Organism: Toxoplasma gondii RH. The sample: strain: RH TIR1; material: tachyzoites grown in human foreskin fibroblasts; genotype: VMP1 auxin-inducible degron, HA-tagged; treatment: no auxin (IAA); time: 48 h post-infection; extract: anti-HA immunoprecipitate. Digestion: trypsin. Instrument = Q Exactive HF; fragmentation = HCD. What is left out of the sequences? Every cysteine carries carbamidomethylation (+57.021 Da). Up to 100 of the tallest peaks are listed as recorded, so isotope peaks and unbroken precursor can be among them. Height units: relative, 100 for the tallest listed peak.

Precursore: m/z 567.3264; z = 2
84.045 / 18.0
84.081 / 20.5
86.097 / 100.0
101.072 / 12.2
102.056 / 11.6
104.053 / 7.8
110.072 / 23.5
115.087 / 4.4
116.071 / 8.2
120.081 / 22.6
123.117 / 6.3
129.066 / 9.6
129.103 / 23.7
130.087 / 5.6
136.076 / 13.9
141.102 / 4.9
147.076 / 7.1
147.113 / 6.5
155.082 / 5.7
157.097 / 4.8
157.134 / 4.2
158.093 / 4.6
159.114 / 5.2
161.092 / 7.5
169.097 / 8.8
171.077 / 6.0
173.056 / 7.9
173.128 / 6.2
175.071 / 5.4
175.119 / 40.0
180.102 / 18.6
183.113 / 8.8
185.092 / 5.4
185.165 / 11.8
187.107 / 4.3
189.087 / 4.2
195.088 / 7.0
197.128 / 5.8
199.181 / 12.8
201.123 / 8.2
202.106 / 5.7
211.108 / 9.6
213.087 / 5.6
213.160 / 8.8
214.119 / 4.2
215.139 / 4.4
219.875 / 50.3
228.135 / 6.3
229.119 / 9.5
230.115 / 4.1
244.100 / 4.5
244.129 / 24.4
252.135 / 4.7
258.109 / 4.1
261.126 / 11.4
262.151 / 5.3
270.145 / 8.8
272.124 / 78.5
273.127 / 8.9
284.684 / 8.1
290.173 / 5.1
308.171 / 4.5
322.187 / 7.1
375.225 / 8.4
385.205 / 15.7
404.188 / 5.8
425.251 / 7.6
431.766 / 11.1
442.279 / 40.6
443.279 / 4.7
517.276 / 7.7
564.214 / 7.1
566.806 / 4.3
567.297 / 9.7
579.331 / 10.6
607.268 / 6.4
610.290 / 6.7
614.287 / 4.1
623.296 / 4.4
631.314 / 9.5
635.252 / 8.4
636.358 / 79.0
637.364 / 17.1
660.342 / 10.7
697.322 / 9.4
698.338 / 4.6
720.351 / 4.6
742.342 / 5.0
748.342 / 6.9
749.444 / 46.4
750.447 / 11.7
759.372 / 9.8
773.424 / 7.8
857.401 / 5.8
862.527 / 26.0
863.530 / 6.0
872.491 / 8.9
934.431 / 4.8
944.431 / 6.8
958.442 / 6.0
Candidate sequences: {"DGVLIGHPAVR": 0.99}
Modifications: none | Formula: C50H84N16O14 | Precursor error: +2.6 ppm | Cleavages seen: 7 of 10 | Source protein: Uncharacterized protein (BN1205_049580, B9QNY7) | Taxon: Toxoplasma gondii | Measured neutral mass: 1132.638 Da
Matched peaks: 86.097 Imm-L/I, 110.072 Imm-H, 129.103 internal GV-CO, 141.102 internal PA-CO, 157.097 internal GV, 158.093 y1-NH3, 169.097 internal PA, 173.056 b2, 175.119 y1, 185.165 internal VL-CO, 195.088 internal GH, 213.160 internal VL, 244.129 a3, 272.124 b3, 273.127 b3 13C, 290.173 y5++, 308.171 internal IGH, 375.225 y7++, 385.205 b4, 425.251 y4-NH3, 431.766 y8++, 442.279 y4, 443.279 y4 13C, 579.331 y5, 636.358 y6, 637.364 y6 13C, 749.444 y7, 750.447 y7 13C, 862.527 y8, 863.530 y8 13C